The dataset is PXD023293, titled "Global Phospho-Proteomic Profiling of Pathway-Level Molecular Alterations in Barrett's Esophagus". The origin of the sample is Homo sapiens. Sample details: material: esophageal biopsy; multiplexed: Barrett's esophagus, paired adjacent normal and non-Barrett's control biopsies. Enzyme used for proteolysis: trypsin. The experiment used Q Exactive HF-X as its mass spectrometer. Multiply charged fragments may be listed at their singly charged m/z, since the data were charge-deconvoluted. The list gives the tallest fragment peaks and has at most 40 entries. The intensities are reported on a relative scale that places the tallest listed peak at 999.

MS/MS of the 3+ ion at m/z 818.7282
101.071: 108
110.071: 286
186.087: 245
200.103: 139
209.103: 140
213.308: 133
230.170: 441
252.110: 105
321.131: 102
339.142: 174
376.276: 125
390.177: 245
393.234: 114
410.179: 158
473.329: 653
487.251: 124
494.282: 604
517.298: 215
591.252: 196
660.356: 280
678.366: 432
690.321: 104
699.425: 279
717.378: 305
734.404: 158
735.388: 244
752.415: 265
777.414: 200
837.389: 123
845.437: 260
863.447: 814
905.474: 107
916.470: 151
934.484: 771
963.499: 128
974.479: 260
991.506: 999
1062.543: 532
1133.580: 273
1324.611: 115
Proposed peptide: (tmt)-WTPYQGC(cam)EALC(cam)C(cam)PEPK(tmt) 90%
PTMs: a TMT 6/10/11-plex tag on the N-terminus, carbamidomethylation on C7, carbamidomethylation on C11, carbamidomethylation on C12 and a TMT 6/10/11-plex tag on K16
Molecular formula: C102[13C]8H166N24[15N]2O31S3
Calculated monoisotopic mass: 2453.1584 Da
Intensity explained: 19%
Peak assignments:
376.276  y1+
473.329  y2+
699.425  y4+
517.298  b2+
777.414  b4+
905.474  b5+
101.071  immonium Q
230.170  cleaved tag